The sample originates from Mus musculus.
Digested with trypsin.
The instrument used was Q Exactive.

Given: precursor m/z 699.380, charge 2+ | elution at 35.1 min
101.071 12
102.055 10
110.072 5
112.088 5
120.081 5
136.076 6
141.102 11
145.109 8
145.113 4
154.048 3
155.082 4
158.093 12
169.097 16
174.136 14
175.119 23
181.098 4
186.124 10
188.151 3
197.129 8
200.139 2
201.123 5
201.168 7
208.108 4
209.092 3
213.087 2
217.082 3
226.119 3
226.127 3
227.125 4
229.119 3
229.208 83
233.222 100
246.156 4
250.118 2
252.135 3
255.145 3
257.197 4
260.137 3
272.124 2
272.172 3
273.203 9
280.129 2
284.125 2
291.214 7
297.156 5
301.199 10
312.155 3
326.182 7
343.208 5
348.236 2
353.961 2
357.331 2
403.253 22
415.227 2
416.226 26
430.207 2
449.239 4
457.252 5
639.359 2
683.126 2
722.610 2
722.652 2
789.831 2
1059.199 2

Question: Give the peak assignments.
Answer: y1 (175.119), y2 (246.156), y3 (343.208), y6 (639.359), b2 (301.199), b3 (416.226), y1-NH3 (158.093), y3-NH3 (326.182), a1 (174.136), a2 (273.203), PAQ internal (297.156), imm. Q (101.071), imm. E (102.055), imm. R-NH3 (112.088), tag ion (145.109)

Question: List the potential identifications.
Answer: (+144.10)-GVDLTEPAQPAR (confidence 99%)